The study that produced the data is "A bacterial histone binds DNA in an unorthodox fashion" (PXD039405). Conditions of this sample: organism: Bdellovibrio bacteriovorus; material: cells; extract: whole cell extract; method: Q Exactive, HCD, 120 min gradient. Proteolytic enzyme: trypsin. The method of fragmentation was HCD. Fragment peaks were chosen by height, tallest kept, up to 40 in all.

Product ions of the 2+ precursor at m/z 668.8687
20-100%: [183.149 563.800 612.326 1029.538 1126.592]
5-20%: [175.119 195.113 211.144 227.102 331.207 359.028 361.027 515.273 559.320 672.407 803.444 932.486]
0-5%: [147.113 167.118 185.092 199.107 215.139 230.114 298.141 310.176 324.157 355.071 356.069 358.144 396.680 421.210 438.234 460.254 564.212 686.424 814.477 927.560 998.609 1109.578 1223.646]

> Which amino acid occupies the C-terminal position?
The residue is arginine (R).

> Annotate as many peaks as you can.
167.118: PP-CO internal, 175.119: y1, 183.149: a2, 195.113: PP internal, 199.107: PE-CO internal, 211.144: b2, 227.102: PE internal, 324.157: PPE internal, 331.207: y3, 358.144: PEM internal, 421.210: PPPE internal, 460.254: y4, 515.273: y9++, 559.320: y5, 563.800: y10++, 612.326: y11++, 672.407: y6, 803.444: y7, 932.486: y8, 1029.538: y9, 1126.592: y10, 1223.646: y11

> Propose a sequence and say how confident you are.
  IPPPEMLVEGVR | 0.99

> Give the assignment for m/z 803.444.
mz=803.444; ion=y7; description=the last 7 residues (MLVEGVR), charge 1+